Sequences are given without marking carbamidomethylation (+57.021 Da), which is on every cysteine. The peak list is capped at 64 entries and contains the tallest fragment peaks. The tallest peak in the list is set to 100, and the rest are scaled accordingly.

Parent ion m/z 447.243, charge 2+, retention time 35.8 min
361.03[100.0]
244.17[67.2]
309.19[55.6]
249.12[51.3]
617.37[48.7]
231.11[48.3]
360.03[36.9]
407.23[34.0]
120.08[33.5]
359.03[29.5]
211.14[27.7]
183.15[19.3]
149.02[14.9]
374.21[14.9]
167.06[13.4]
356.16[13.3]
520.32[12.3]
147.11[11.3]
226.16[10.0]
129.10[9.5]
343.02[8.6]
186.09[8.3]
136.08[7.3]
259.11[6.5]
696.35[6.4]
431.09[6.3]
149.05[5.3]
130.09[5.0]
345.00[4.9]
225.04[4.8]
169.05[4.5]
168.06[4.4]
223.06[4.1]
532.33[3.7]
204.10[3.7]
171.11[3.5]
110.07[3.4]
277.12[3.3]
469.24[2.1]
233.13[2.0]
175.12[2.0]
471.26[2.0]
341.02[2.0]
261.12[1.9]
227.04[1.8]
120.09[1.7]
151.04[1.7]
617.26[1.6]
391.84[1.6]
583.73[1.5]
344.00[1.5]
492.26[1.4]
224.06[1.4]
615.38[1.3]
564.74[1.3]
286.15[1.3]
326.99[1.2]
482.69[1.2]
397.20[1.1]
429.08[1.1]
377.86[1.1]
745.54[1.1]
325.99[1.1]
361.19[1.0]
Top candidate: EFPLYPK (secure, 99%)
Modifications: none | Formula: C45H64N8O11 | Matched intensity: 56% | Protein: UV radiation resistance-associated gene protein (UVRAG, Q9P2Y5) | Position in protein: 409-415 | Species: Homo sapiens | Precursor neutral mass: 892.471 Da | Order not shown by the fragments: E1-F2
What each peak is: 120.08 is immonium F, 129.10 is y1-H2O, 130.09 is y1-NH3, 136.08 is immonium Y, 147.11 is y1, 183.15 is int. PL-CO, 211.14 is int. PL, 226.16 is y2-H2O, 233.13 is int. YP-CO, 244.17 is y2, 249.12 is a2, 259.11 is b2-H2O, 261.12 is int. YP, 277.12 is b2, 309.19 is y5++, 356.16 is b3-H2O, 374.21 is y6-NH3++, 407.23 is y3, 469.24 is b4-H2O, 471.26 is int. PLYP, 520.32 is y4, 617.37 is y5

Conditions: Origin (species): Homo sapiens. Proteolytic enzyme: trypsin. Ions fragmented via HCD.